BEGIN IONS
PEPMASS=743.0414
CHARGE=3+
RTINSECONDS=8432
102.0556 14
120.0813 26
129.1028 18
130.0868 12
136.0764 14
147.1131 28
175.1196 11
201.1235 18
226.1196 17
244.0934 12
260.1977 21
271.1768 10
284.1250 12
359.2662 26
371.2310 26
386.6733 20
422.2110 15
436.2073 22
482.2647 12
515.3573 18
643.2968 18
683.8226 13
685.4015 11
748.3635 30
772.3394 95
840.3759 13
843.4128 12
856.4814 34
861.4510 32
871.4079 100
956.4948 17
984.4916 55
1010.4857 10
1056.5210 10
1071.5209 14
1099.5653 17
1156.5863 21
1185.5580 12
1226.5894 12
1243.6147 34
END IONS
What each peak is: [(102.06, "imm(E)"), (129.10, "y1-H2O"), (130.09, "y1-NH3"), (147.11, "y1"), (201.12, "internal-IS"), (244.09, "internal-NE"), (260.20, "y2"), (284.13, "internal-PEG"), (359.27, "y3"), (371.23, "y7^2+"), (386.67, "b6^2+"), (436.21, "b7^2+"), (482.26, "internal-PEGVV"), (515.36, "y5"), (643.30, "b5"), (772.34, "b6"), (843.41, "a7"), (856.48, "y8"), (871.41, "b7"), (956.49, "a8"), (984.49, "b8"), (1071.52, "b9"), (1099.57, "y10"), (1156.59, "y11"), (1226.59, "y12-NH3"), (1243.61, "y12")]
Matches:
- DRWGQEVISGNEDPEGVVLK | confident, 99%
Modifications: none; Monoisotopic mass: 2226.0917 Da; Intensity explained: 75%; Species: Homo sapiens; Measured neutral mass: 2226.102 Da; Residues whose order the peaks leave open: D1-Q5, N11-E12, P14-E15, G16-V17

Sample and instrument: The material is from Homo sapiens. Sample conditions: material: colorectal tissue, microdissected cells (FFPE); clinical group: adenoma. Cleavage enzyme: trypsin. Fragmentation: HCD.